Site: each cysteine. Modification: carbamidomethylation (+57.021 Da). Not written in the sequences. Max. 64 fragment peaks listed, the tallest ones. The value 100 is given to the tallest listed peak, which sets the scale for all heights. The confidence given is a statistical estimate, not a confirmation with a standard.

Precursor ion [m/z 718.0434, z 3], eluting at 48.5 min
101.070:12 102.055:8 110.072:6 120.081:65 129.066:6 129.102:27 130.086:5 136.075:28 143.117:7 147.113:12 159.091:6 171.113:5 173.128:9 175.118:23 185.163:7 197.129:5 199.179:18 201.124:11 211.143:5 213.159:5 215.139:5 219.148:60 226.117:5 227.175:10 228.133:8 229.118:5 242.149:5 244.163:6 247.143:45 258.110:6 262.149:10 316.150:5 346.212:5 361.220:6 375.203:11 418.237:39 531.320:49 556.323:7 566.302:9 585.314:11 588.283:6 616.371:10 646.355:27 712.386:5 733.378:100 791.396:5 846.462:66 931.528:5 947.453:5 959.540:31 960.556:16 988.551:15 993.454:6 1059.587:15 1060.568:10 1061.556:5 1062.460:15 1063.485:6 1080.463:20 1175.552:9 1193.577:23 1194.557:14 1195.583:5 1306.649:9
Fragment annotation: imm. F at 120.081 | int(LG-CO) at 143.117 | int(LG) at 171.113 | int(SI-CO) at 173.128 | y1 at 175.118 | int(IL-CO) at 199.179 | int(SI) at 201.124 | a2 at 219.148 | int(IL) at 227.175 | int(DL) at 229.118 | b2 at 247.143 | y2 at 262.149 | int(DSI) at 316.150 | b3 at 346.212 | y3 at 361.220 | y4 at 418.237 | y5 at 531.320 | b11-H2O++ at 588.283 | y6 at 646.355 | y7 at 733.378 | b7 at 791.396 | y8 at 846.462 | y9 at 959.540 | b9 at 993.454 | b10-H2O at 1062.460 | b10 at 1080.463 | b11-H2O at 1175.552 | b11 at 1193.577 | b12 at 1306.649
Suggested sequence: VFVDSKDSDSILLSDLGVSR (99%)
Modified residues: none | Chemical formula: C93H154N24O34 | Calculated mass: 2151.1059 Da | Explained intensity: 69% | Bonds covered: 14 of 19 | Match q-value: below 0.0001 | Order taken from the database: V1-F2, D4-D7, S8-D9

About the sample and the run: Sample source (organism): Arabidopsis thaliana. Percoll-gradient nuclei isolation from seedlings; nuclear proteins stacked in SDS-PAGE gel, in-gel trypsin digestion; nanoAcquity nanoLC coupled to Q Exactive Plus, data-dependent acquisition, label-free XIC quantification (Proline). Sample conditions: strain: Col-0; material: seedling nuclei; time: 15-day-old seedlings; medium: MS medium with 1% sucrose; extract: nuclear protein extract. The digestion used trypsin. Instrument used: Q Exactive Plus.